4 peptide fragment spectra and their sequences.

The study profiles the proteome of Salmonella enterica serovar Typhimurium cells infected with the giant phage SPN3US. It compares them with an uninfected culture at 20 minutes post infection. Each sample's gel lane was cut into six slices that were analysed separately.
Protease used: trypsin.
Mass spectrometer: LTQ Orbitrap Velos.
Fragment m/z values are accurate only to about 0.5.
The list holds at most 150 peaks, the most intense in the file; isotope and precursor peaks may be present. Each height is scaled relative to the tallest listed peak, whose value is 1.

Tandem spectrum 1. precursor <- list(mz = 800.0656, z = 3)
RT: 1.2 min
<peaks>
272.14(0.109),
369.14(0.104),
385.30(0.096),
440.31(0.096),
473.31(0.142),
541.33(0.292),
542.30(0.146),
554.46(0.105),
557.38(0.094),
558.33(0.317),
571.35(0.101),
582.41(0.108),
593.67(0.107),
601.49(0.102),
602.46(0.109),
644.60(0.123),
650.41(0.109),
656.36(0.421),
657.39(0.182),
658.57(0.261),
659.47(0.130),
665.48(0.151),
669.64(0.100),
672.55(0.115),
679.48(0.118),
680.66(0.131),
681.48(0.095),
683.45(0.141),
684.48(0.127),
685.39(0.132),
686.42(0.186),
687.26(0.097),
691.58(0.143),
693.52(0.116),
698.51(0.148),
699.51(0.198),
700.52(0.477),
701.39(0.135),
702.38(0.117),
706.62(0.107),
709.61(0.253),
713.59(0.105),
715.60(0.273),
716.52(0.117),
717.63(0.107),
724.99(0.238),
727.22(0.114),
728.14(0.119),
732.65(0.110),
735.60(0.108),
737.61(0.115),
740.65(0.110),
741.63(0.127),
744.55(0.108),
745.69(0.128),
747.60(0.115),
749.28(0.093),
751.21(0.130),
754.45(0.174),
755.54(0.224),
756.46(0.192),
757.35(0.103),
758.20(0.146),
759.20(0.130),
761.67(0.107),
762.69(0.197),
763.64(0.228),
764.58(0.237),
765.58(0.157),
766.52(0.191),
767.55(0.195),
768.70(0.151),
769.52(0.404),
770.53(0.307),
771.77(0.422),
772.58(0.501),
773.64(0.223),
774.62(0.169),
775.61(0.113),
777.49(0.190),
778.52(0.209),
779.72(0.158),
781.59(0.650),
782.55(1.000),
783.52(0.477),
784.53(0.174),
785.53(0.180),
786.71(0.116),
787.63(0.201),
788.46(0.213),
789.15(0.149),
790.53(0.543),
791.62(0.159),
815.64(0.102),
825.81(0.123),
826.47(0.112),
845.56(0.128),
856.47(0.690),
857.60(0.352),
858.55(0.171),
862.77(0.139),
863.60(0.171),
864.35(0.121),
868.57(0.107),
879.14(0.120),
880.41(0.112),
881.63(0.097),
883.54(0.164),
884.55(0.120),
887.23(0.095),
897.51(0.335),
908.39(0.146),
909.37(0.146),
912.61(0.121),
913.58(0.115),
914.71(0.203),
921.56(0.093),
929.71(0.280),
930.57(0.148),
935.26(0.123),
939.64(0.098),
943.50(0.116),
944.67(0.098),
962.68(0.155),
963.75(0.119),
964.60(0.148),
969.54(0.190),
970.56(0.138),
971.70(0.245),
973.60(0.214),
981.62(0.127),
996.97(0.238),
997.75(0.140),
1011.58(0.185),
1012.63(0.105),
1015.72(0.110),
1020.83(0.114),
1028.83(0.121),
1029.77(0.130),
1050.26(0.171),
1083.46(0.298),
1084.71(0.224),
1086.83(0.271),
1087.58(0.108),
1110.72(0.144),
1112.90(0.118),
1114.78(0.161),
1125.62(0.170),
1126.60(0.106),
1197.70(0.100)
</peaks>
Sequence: LLDDGKEHFFINLSLDTAGHR, 0.90
Calculated mass: 2397.2077 Da | Precursor mass error: -13.6 ppm | Order taken from the database: L1-K6, E7-H8, F10-I11, G19-R21
Fragment annotation: y4+ at 440.31, y5+ at 541.33, y6+ at 656.36, y7+ at 769.52, y8+ at 856.47, y9+ at 969.54, y12++ at 672.55, y15++ at 879.14, b8+ at 908.39, b11++ at 658.57, b12++ at 715.60, b13++ at 771.77, b14++ at 815.64, b16++ at 929.71, b18++ at 1015.72, b7-NH3+ at 754.45, y6+ isotope at 657.39, y8+ isotope at 857.60, y9+ isotope at 970.56

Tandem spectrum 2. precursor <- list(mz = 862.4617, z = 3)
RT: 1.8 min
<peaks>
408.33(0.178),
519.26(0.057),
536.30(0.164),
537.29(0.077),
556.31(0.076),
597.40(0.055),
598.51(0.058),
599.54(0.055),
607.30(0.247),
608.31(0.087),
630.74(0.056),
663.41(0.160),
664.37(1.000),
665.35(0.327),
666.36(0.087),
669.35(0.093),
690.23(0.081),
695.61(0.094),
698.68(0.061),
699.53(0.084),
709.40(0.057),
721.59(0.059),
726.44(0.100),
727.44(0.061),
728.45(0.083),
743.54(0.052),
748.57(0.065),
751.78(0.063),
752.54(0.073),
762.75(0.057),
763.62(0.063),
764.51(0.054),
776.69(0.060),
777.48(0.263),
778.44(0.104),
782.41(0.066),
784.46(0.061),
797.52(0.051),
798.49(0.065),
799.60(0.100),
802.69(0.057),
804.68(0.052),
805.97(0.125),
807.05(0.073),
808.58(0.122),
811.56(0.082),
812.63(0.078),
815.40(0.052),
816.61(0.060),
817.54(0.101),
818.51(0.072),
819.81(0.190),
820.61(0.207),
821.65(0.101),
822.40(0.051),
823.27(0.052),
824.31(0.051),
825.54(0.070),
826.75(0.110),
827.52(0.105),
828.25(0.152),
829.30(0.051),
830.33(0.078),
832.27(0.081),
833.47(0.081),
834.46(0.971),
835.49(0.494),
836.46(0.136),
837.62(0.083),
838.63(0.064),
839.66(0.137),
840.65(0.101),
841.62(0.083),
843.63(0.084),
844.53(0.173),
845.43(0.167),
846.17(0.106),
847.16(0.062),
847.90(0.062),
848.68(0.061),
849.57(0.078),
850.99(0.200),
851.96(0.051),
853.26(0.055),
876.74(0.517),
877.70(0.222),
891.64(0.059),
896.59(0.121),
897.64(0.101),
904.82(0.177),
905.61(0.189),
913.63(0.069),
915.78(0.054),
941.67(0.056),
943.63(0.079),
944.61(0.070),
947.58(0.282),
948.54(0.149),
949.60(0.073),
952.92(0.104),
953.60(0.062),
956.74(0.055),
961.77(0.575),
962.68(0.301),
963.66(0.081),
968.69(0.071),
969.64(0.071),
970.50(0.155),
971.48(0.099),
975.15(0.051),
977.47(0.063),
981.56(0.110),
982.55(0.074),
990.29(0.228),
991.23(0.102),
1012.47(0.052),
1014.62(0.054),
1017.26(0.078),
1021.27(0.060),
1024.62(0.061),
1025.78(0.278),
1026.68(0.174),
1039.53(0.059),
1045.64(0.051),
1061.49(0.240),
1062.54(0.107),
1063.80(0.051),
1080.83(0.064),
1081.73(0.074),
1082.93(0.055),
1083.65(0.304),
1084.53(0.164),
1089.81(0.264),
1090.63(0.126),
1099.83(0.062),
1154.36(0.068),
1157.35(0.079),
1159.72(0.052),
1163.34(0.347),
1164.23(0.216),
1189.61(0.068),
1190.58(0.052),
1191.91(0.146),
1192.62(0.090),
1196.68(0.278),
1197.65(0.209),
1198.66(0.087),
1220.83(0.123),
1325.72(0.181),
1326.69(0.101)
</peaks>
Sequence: DIELEKELLLEAQNLGLGAQFGGK, 0.99
Calculated mass: 2584.3748 Da | Precursor mass error: -4.5 ppm | Order taken from the database: D1-K6, E7-L8, G23-K24
Fragment annotation: y4+ at 408.33, y5+ at 536.30, y6+ at 607.30, y7+ at 664.37, y8+ at 777.48, y9+ at 834.46, y10+ at 947.58, y11+ at 1061.49, y12+ at 1189.61, y14++ at 695.61, y16++ at 808.58, b6+ at 728.45, b8+ at 970.50, b9+ at 1083.65, b10+ at 1196.68, b11+ at 1325.72, b15++ at 876.74, b17++ at 961.77, b18++ at 990.29, b19++ at 1025.78, b20++ at 1089.81, b21++ at 1163.34, b22++ at 1191.91, y5+ isotope at 537.29, y6+ isotope at 608.31, y7+ isotope at 665.35, y8+ isotope at 778.44, y9+ isotope at 835.49, y10+ isotope at 948.54, b8+ isotope at 971.48, y11+ isotope at 1062.54, b9+ isotope at 1084.53, y12+ isotope at 1190.58, b10+ isotope at 1197.65, b11+ isotope at 1326.69

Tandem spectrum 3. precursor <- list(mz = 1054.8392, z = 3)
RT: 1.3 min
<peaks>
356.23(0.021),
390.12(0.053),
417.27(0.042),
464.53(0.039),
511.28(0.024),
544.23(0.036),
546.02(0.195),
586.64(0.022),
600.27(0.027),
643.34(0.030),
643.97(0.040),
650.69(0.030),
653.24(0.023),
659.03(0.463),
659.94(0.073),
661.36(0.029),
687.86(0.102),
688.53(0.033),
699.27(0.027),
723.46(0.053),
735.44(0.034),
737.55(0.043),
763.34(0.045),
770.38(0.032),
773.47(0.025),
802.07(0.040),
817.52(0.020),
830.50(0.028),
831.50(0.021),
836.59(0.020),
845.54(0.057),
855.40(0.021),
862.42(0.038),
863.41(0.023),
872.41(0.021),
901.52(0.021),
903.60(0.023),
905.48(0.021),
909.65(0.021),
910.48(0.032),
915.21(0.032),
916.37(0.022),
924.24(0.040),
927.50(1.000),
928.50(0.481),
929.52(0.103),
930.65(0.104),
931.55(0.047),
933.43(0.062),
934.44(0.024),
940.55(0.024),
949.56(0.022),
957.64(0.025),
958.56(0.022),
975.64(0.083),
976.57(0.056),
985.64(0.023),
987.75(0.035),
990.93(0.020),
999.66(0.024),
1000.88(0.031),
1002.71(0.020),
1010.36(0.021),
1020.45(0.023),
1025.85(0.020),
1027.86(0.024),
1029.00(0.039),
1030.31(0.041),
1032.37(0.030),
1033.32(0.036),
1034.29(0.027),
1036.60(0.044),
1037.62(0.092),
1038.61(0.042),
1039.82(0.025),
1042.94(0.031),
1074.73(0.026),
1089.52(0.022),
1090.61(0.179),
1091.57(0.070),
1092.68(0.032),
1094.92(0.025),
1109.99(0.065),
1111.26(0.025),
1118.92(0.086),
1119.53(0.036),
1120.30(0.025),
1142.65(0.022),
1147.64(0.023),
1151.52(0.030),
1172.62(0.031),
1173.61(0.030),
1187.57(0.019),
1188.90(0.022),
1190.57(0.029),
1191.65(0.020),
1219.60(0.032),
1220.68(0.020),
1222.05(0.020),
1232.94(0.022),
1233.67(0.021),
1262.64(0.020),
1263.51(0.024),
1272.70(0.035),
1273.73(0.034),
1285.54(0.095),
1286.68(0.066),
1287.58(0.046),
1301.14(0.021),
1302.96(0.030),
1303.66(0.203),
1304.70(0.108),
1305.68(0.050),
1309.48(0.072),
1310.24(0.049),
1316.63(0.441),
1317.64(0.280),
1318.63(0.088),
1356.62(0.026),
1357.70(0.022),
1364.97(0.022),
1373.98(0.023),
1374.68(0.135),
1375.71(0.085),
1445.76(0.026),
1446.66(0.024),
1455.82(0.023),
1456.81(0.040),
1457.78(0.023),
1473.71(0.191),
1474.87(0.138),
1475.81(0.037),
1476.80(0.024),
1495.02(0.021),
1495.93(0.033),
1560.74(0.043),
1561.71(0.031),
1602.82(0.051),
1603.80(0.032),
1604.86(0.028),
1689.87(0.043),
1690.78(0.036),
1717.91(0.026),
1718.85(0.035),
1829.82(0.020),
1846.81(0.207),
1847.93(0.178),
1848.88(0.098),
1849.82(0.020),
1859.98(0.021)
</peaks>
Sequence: VAAGAGASNYINTIAVEDEPEYPGNLELER, 0.99
Calculated mass: 3161.5153 Da | Precursor mass error: -6.2 ppm | Order taken from the database: V1-N9, N25-E27, L28-R30
Fragment annotation: y3+ at 417.27, y6+ at 773.47, y7+ at 830.50, y8+ at 927.50, y9+ at 1090.61, y9++ at 546.02, y10+ at 1219.60, y11+ at 1316.63, y11++ at 659.03, y12+ at 1445.76, y13+ at 1560.74, y16++ at 930.65, y18++ at 1037.62, b9+ at 699.27, b10+ at 862.42, b11+ at 975.64, b12+ at 1089.52, b13+ at 1190.57, b14+ at 1303.66, b15+ at 1374.68, b15++ at 687.86, b16+ at 1473.71, b17+ at 1602.82, b18+ at 1717.91, b19+ at 1846.81, b22++ at 1118.92, y8-NH3+ at 910.48, b14-H2O+ at 1285.54, b19-NH3+ at 1829.82, b10+ isotope at 863.41, y8+ isotope at 928.50, b11+ isotope at 976.57, y9+ isotope at 1091.57, b13+ isotope at 1191.65, y10+ isotope at 1220.68, b14+ isotope at 1304.70, y11+ isotope at 1317.64, b15+ isotope at 1375.71, y12+ isotope at 1446.66, b16+ isotope at 1474.87, y13+ isotope at 1561.71, b17+ isotope at 1603.80, b19+ isotope at 1847.93

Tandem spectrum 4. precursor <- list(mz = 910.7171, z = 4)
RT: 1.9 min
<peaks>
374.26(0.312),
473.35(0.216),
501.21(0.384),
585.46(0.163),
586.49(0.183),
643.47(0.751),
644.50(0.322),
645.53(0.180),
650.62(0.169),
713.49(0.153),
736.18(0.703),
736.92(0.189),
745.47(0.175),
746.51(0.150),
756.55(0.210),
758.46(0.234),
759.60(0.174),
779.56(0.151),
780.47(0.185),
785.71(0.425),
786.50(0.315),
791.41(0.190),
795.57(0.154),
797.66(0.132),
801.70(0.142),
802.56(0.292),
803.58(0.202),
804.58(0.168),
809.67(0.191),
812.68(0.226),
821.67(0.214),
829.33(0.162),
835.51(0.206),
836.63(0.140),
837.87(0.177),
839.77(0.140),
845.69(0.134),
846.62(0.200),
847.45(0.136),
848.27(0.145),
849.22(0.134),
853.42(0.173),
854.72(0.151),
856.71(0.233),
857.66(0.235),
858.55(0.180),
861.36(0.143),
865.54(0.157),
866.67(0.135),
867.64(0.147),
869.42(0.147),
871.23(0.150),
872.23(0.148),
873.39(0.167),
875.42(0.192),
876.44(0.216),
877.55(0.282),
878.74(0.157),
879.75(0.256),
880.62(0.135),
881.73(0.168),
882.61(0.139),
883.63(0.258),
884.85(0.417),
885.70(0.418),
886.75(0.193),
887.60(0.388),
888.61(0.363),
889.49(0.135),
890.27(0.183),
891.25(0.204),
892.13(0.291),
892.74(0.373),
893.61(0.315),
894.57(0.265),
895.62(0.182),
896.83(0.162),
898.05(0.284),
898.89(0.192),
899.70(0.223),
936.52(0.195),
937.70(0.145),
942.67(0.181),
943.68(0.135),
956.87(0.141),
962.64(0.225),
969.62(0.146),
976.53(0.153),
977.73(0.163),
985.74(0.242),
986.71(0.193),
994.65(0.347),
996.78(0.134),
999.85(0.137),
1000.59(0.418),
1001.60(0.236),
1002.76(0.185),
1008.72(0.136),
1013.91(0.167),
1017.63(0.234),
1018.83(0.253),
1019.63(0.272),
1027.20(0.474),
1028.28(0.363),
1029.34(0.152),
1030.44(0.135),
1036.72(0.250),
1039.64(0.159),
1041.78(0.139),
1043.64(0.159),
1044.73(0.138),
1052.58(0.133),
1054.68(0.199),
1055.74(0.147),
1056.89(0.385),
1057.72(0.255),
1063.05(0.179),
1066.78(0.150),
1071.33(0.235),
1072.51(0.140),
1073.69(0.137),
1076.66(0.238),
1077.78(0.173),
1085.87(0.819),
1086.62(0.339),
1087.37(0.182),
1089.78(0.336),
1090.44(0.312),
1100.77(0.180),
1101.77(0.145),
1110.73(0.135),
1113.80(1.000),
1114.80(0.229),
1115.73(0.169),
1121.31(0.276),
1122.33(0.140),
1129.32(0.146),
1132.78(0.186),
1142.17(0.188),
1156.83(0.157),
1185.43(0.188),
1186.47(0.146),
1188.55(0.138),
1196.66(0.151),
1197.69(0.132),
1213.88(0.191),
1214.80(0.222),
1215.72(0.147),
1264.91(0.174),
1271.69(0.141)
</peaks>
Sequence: VAC[+57.0215]ADGALEIITGQAGDDITVQGSQLAQTLGLVAGAR, 0.99
Calculated mass: 3638.8574 Da | Precursor mass error: -5.0 ppm | Order taken from the database: V1-L8, G16-D17, T20-V21, Q22-L26, A34-R37
Fragment annotation: y4+ at 374.26, y5+ at 473.35, y6+ at 586.49, y7+ at 643.47, y8+ at 756.55, y9+ at 857.66, y10+ at 985.74, y11+ at 1056.89, y16++ at 785.71, y18++ at 885.70, y20++ at 999.85, y22++ at 1085.87, y23++ at 1121.31, y24++ at 1185.43, y25++ at 1213.88, b8+ at 758.46, b9+ at 887.60, b10+ at 1000.59, b11+ at 1113.80, b12+ at 1214.80, b13+ at 1271.69, b18++ at 879.75, b21-H2O++ at 1027.20, y7+ isotope at 644.50, b10+ isotope at 1001.60, y11+ isotope at 1057.72, b11+ isotope at 1114.80, b12+ isotope at 1215.72